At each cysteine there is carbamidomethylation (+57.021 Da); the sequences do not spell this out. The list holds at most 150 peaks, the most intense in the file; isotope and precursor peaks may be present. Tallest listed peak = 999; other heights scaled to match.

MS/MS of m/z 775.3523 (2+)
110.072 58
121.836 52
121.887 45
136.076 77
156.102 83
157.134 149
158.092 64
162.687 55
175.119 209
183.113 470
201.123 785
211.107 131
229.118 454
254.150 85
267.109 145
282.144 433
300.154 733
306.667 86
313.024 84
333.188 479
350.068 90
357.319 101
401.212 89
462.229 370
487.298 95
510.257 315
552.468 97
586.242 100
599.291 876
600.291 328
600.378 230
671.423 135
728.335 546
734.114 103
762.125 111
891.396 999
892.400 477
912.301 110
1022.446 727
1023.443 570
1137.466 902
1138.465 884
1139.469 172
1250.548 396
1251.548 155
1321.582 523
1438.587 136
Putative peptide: EVALDMYEHETGR
Match probability: 99%
Chemical formula: C65H100N18O24S | Calculated monoisotopic mass: 1548.6879 Da | Precursor error: +1.4 ppm | Protein: Deoxyhypusine hydroxylase (DOHH, Q9BU89) | Residues: 274-286 | Species: Homo sapiens | Neutral mass: 1548.690 Da
Annotation:
y1 175.119
y3 333.188
y4 462.229
y5 599.291
y6 728.335
y7 891.396
y8 1022.446
y9 1137.466
y10 1250.548
y11 1321.582
b2 229.118
b3 300.154
y1-17 158.092
b2-18 211.107
b3-18 282.144
b5-18 510.257
a2 201.123
int EH 267.109
H immonium 110.072
Y immonium 136.076
y5 iso1 600.291
y7 iso1 892.400
y8 iso1 1023.443
y9 iso1 1138.465
y9 iso2 1139.469
y10 iso1 1251.548

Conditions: The material is from Homo sapiens. Tandem mass spectra were obtained by HCD.